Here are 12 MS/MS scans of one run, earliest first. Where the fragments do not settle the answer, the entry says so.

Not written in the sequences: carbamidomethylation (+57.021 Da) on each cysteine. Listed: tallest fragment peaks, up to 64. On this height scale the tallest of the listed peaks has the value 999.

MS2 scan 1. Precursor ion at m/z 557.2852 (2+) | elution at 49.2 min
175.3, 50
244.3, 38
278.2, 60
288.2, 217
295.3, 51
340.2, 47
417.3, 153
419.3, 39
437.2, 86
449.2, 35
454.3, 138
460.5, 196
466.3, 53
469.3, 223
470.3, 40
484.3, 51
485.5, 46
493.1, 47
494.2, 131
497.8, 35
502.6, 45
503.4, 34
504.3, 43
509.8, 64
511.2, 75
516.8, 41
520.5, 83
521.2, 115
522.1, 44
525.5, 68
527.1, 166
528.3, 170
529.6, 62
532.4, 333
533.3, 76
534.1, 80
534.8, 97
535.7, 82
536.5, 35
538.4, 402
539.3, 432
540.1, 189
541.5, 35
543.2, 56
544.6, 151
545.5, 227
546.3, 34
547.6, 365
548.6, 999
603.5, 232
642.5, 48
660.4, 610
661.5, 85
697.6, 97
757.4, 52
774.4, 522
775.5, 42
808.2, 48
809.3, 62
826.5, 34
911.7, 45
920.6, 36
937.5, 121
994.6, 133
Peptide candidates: unidentified
Observed mass: 1112.556 Da

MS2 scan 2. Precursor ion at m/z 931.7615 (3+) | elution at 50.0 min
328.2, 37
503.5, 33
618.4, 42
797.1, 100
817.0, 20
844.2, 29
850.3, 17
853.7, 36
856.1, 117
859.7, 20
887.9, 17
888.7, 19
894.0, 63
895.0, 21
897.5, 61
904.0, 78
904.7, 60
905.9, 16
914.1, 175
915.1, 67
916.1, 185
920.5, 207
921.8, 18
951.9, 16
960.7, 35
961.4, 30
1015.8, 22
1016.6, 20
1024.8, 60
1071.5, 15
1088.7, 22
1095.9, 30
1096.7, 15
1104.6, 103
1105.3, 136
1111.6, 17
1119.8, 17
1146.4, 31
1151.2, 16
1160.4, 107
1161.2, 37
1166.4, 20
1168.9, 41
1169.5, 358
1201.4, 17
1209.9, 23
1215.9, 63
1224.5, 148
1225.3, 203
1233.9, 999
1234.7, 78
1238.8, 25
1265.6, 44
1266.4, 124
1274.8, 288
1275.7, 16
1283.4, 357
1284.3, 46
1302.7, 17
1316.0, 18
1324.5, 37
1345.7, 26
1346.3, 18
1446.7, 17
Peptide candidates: {"NNVEECQITISKEEEEQDDKEVK": 0.99}
Error: -1.1 ppm | Backbone bonds with an ion: 12 of 22 | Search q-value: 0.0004 | Observed mass: 2792.263 Da
Assignments:
503.5 → y4
618.4 → y5
797.1 → y13²⁺
853.7 → y14²⁺
904.0 → y15²⁺
960.7 → y16²⁺
1024.8 → y17²⁺
1104.6 → y18²⁺
1169.5 → y19²⁺
1233.9 → y20²⁺
1283.4 → y21²⁺
856.1 → y21³⁺
328.2 → b3
1274.8 → b21²⁺
1224.5 → y20-H2O²⁺
1265.6 → b21-H2O²⁺
1266.4 → b21-NH3²⁺
1160.4 → y19-H2O²⁺ or y19-NH3²⁺

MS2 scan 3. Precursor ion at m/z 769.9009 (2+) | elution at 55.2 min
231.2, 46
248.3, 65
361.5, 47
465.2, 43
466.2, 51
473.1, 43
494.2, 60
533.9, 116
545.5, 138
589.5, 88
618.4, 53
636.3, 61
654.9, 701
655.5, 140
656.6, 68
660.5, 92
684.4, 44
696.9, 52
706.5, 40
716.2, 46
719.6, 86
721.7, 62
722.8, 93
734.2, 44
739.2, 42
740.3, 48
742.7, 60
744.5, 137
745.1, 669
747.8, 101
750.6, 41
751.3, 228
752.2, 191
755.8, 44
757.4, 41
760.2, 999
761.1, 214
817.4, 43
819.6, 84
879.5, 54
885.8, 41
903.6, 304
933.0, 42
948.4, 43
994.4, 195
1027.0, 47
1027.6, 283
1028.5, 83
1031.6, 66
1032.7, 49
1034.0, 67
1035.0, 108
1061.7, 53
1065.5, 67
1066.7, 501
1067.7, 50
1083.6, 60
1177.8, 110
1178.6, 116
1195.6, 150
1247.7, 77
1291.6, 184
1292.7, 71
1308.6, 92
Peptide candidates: {"TELEYKDDALITK": 0.99}
Error: -0.2 ppm | Backbone bonds with an ion: 10 of 12 | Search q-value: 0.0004 | Observed mass: 1537.787 Da
Assignments:
248.3 → y2
361.5 → y3
545.5 → y5
660.5 → y6
903.6 → y8
1066.7 → y9
533.9 → y9²⁺
1195.6 → y10
1308.6 → y11
654.9 → y11²⁺
719.6 → y12²⁺
473.1 → b4
636.3 → b5
879.5 → b7
994.4 → b8
1065.5 → b9
1178.6 → b10
1291.6 → b11
757.4 → y7-H2O
1177.8 → y10-H2O
618.4 → b5-H2O
1067.7 → y9 iso1
1292.7 → b11 iso1

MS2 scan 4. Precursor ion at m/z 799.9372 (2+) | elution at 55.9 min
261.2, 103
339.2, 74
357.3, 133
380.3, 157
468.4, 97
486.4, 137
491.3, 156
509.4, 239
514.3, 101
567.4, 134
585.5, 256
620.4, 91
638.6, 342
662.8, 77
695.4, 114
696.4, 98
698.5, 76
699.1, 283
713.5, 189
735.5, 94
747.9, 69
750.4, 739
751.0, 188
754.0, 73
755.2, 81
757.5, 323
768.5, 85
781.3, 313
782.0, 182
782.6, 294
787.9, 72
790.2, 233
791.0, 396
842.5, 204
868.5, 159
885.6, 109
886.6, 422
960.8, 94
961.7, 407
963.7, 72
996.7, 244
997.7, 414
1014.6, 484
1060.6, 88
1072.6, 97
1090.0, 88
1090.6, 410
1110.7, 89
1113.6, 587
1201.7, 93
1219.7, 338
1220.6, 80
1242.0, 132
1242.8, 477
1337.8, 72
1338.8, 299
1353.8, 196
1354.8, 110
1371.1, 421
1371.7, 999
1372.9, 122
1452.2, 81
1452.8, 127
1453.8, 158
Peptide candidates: no reliable match
Observed mass: 1597.860 Da

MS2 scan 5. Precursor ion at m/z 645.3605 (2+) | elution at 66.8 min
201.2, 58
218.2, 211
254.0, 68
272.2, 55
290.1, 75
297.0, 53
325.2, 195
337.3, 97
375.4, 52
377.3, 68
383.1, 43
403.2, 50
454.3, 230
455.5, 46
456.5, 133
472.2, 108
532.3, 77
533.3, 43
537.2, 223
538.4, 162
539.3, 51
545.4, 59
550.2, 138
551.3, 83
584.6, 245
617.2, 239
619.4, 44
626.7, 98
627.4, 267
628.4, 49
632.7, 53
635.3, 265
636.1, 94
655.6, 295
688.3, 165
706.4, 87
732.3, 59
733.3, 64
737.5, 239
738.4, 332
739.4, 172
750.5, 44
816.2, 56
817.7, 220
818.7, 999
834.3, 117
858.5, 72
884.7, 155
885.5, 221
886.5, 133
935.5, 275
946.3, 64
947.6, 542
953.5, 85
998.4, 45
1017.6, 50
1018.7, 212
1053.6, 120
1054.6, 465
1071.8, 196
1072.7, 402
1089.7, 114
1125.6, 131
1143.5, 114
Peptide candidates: no peptide assigned
Observed mass: 1288.706 Da

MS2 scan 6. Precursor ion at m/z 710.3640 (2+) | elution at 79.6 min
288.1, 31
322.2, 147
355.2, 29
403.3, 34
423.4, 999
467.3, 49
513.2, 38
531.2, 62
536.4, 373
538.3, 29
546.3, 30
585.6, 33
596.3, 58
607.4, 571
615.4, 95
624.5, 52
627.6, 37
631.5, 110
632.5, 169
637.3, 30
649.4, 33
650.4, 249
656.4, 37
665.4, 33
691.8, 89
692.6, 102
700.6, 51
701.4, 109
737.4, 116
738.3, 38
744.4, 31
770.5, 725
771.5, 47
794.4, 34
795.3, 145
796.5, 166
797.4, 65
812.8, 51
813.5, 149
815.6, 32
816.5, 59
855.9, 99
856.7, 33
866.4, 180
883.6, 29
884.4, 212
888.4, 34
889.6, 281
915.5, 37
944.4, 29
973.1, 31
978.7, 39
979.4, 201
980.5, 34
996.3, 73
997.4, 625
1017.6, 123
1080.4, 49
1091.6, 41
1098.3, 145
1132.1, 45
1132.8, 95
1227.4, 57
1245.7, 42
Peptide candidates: unknown
Observed mass: 1418.713 Da

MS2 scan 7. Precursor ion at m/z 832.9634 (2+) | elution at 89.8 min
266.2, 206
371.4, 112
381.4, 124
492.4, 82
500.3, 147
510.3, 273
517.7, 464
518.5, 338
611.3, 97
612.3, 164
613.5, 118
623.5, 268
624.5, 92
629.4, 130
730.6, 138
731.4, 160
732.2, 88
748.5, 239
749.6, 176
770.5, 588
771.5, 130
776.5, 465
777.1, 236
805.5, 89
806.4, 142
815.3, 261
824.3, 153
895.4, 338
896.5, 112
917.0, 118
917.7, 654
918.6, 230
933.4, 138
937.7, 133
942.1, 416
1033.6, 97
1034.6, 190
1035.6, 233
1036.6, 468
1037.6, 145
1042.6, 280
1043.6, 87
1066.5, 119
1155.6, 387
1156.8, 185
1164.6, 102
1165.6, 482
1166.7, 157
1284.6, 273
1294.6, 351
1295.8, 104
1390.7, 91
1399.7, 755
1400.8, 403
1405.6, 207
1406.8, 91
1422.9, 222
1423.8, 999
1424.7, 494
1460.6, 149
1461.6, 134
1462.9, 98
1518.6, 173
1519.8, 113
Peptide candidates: unidentified
Observed mass: 1663.912 Da

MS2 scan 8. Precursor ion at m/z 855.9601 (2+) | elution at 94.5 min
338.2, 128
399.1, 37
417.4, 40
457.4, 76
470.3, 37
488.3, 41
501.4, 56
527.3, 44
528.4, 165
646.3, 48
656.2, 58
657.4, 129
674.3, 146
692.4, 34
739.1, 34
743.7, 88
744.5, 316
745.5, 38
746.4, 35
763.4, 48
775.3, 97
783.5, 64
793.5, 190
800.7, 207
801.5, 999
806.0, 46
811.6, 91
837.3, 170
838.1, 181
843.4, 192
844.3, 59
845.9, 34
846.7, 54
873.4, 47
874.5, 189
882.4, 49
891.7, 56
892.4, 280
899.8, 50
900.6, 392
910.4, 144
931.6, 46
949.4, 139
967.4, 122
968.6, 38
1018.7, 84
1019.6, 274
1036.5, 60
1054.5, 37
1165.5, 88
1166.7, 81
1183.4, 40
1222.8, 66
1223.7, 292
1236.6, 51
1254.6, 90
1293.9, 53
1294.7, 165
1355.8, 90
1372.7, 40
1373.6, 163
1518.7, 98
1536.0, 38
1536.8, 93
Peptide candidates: not identified
Observed mass: 1709.906 Da

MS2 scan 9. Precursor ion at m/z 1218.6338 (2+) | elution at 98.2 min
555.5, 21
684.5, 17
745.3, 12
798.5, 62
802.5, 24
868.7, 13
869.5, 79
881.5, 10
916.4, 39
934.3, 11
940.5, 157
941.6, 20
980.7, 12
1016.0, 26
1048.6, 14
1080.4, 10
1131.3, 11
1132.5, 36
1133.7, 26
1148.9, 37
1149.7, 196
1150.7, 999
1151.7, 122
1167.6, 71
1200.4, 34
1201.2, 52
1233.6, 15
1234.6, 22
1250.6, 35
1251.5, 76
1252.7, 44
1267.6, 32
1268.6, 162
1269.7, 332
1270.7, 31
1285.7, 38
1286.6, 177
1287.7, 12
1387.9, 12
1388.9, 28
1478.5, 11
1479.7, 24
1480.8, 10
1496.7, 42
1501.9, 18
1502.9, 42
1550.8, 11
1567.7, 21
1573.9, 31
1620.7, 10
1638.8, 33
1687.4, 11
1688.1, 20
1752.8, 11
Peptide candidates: no reliable match
Observed mass: 2435.253 Da

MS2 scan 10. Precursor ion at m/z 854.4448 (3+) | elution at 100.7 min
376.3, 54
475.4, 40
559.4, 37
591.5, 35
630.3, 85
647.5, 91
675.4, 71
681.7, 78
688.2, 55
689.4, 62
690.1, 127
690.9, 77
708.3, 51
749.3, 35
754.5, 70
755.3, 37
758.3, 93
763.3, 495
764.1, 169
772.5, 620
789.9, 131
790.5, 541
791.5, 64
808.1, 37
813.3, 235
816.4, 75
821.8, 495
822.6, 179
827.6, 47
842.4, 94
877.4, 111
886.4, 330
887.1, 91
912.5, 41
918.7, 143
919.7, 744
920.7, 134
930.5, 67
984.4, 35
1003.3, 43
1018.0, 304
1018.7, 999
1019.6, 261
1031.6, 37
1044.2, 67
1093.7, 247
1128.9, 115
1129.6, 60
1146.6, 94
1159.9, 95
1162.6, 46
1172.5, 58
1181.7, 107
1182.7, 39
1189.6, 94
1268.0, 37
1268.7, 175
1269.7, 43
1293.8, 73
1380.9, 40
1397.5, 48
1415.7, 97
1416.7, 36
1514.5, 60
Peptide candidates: {"TAFLEEVQRIDQNLNWQKSNK": 0.90}
Error: +3.6 ppm | Backbone bonds with an ion: 4 of 20 | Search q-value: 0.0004 | Observed mass: 2560.313 Da
Assignments:
1018.0 → y8
630.3 → y10²⁺
688.2 → y11²⁺
918.7 → b8
790.5 → y6 or b7
886.4 → y14²⁺ or b15²⁺

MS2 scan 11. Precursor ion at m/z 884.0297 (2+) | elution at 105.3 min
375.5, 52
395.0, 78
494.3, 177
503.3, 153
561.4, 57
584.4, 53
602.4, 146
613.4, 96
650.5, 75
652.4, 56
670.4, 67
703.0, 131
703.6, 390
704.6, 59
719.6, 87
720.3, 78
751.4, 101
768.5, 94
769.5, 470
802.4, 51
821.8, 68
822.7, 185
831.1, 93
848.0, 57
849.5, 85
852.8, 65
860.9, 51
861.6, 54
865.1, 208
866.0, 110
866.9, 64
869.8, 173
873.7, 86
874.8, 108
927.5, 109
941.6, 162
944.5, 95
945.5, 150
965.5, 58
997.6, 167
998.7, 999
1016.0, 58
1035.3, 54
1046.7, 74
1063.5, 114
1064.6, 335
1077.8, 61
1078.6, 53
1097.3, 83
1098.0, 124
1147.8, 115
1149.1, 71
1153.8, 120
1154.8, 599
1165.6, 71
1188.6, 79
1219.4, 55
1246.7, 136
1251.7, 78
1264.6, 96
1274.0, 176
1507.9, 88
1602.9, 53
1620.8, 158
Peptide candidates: not identified
Observed mass: 1766.045 Da

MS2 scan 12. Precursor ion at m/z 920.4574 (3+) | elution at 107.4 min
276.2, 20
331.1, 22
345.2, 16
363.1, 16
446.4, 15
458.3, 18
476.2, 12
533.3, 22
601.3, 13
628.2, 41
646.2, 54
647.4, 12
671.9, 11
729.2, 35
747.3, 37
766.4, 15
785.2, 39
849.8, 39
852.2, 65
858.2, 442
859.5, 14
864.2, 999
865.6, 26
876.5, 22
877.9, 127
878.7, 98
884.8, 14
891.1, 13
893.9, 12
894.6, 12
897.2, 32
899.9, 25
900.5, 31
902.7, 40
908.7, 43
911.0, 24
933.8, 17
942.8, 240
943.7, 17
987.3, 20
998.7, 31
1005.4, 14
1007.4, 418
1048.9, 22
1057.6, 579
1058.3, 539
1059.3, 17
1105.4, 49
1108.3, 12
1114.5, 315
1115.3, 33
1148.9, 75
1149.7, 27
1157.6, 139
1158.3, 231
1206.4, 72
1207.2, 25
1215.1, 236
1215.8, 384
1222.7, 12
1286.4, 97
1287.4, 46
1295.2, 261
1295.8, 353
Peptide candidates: {"AVCDSLTEEGEIIWELGSLQERPK": 0.90}
Error: +0.7 ppm | Backbone bonds with an ion: 10 of 23 | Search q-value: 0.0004 | Observed mass: 2758.350 Da
Assignments:
785.2 → y13²⁺
849.8 → y14²⁺
877.9 → y15²⁺
942.8 → y16²⁺
1007.4 → y17²⁺
1057.6 → y18²⁺
1114.5 → y19²⁺
1157.6 → y20²⁺
1215.1 → y21²⁺
1295.2 → y22²⁺
864.2 → y22³⁺
331.1 → b3
533.3 → b5
646.2 → b6
747.3 → b7
876.5 → b8
628.2 → b6-H2O
987.3 → b9-H2O
1286.4 → y22-H2O²⁺ or b12-H2O

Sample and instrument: In terms of species, the sample is from Saccharomyces cerevisiae. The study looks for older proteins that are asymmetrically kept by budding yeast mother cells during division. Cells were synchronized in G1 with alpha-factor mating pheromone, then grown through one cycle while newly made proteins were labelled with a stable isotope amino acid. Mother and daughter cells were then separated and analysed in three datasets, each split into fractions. Experimental condition: material: mother cells; treatment: alpha-factor synchronization; time: one cell cycle after G1 release; fraction: fraction 3. The peptides result from digestion with trypsin. Instrument = LTQ Orbitrap. MS2 resolution: low (0.5 m/z tolerance).